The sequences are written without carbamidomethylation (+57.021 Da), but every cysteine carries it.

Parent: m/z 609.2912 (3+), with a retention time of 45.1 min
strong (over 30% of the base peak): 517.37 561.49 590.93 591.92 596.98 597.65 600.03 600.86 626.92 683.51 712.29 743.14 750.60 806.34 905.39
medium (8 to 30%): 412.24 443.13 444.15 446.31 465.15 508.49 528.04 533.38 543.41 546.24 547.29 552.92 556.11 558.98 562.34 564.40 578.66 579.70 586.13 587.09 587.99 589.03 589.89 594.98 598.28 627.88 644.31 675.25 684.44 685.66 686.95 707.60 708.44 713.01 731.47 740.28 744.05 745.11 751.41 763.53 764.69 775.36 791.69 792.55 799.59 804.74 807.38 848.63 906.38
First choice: EGGGCIMTESIGSKFPR (confidence 0.99)
Theoretical neutral mass: 1824.8499 Da; Mass error: +1.0 ppm; Intensity explained: 24%; Species: Mus musculus; Neutral mass: 1824.852 Da; Order taken from the database: E1-G4, S10-G12, K14-R17
Assigned peaks:
- y4, 547.29
- y8^2, 446.31
- y10^2 +TE, 561.49
- y11^2 +M, 626.92
- y12^2 +I, 683.51
- y13^2 +C, 763.53
- b8, 806.34
- b12^2, 596.98
- b5-H2O, 443.13
- b8 M+1, 807.38

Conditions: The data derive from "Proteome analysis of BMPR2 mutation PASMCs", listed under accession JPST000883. The sample analysed here came from Mus musculus. Conditions of this sample: material: pulmonary artery smooth muscle cells; genotype: BMPR2 mutant, PERK conditional knockout; treatment: hypoxia. The proteins had been digested by trypsin. Data were collected on Orbitrap Fusion ETD. The fragment scans are low resolution (about ±0.5 m/z).